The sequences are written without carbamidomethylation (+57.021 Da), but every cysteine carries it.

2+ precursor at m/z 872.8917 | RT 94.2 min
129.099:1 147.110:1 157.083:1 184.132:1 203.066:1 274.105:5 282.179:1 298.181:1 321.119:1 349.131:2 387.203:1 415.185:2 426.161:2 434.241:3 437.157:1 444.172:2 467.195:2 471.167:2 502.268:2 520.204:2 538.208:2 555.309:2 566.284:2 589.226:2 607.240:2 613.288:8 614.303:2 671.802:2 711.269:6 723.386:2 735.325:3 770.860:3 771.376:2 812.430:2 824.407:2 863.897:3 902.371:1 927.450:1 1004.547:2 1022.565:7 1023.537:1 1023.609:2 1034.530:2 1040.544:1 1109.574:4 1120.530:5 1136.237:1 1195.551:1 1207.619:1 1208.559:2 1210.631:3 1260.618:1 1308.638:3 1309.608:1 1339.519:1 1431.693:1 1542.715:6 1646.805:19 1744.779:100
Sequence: SDAYTSPIAKPEGGGS[+79.9663]K, high, 99%
PTMs: phosphorylation on S16; Monoisotopic mass: 1743.7717 Da; Precursor error: -1.6 ppm; Matched intensity: 69%; Cleavages seen: 9 of 16; Observed mass: 1743.769 Da; Order not fixed by the main ion series: S1-D2, P7-K10, S16-K17
Ions assigned:
1744.779  p
613.288  y(7)-H3PO4
1022.565  y(11)-H3PO4
711.269  y(7)
1542.715  y(15)
274.105  b(3)
1120.530  y(11)
1109.574  y(12)-H3PO4
1308.638  y(13)
1210.631  y(13)-H3PO4
863.897  p-H2O^2
607.240  b(6)-H2O
812.430  y(9)-H3PO4
566.284  b(11)^2
520.204  b(5)-H2O
555.309  y(12)-H3PO4^2
538.208  b(5)
1034.530  b(10)
387.203  y(5)-H3PO4
203.066  b(2)
282.179  internal PIA
1260.618  b(12)
1431.693  b(15)

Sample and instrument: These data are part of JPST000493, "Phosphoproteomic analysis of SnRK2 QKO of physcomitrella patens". Sample details: organism: Physcomitrella patens. Digested with trypsin. Instrument of acquisition: TripleTOF 5600.